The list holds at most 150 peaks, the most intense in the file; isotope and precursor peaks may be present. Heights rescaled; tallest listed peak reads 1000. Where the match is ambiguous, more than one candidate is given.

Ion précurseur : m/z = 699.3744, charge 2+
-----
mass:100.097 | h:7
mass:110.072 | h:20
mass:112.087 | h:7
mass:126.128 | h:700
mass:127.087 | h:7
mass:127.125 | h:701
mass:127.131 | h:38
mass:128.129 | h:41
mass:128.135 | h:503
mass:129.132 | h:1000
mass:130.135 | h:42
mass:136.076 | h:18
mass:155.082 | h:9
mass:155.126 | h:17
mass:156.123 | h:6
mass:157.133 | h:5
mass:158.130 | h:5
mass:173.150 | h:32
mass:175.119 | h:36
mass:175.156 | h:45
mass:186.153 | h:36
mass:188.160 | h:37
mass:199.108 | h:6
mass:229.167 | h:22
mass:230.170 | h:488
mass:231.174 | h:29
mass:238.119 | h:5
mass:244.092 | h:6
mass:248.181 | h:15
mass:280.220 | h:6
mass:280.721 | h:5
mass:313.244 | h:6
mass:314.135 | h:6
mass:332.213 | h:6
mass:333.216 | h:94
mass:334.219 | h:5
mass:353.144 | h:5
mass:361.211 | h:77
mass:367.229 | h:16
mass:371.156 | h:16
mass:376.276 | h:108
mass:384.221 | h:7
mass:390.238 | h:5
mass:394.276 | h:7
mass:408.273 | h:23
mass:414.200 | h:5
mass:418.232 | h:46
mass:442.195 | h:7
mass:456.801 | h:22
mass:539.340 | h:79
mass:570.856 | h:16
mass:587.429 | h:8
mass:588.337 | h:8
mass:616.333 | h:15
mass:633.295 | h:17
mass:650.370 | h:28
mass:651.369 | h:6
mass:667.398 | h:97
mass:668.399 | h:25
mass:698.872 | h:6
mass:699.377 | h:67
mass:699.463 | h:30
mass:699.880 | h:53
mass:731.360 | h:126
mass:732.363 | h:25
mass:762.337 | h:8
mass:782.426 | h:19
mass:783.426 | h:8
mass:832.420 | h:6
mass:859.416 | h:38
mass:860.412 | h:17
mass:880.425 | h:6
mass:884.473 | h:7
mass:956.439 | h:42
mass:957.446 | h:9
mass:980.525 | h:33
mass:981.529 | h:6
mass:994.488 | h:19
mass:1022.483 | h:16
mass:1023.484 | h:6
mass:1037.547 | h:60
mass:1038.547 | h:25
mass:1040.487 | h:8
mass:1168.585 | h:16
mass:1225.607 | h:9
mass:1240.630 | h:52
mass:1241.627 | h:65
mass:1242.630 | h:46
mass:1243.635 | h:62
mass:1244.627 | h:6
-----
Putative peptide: [TMT6plex]-MGPTDQYK[TMT6plex], 0.99
PTMs: a TMT 6/10/11-plex tag on the N-terminus and a TMT 6/10/11-plex tag on K8
Theoretical neutral mass: 1396.7426 Da
Backbone bonds with an ion: 6 of 7
Precursor neutral mass: 1396.734 Da
Order not shown by the fragments: P3-T4
Matched peaks: reporter at 126.128, int. GP-CO at 127.087, reporter at 127.125, reporter at 127.131, reporter at 128.129, reporter at 128.135, reporter at 129.132, reporter at 130.135, immonium Y at 136.076, int. GP at 155.082, int. PT at 199.108, cleaved tag at 230.170, cleaved tag isotope at 231.174, int. DQ at 244.092, int. PTD at 314.135, a1 at 333.216, a1 isotope at 334.219, b1 at 361.211, int. GPTD at 371.156, y1 at 376.276, a2 at 390.238, b2 at 418.232, int. PTDQ at 442.195, y2 at 539.340, a4 at 588.337, b4 at 616.333, y3-NH3 at 650.370, y3-NH3 isotope at 651.369, y3 at 667.398, y3 isotope at 668.399, prec 2+ at 699.377, prec 2+ isotope at 699.880, b5 at 731.360, b5 isotope at 732.363, y4 at 782.426, y4 isotope at 783.426, b6 at 859.416, b6 isotope at 860.412, y6 at 980.525, y6 isotope at 981.529, a7 at 994.488, b7 at 1022.483, b7 isotope at 1023.484, y7 at 1037.547, y7 isotope at 1038.547

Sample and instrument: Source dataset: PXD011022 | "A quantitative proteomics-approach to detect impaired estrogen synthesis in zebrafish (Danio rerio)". This sample is of Danio rerio origin. Recorded for this sample: material: testis; time: 21 days exposure. Proteins were subjected to digestion with trypsin. MS instrument: Q Exactive.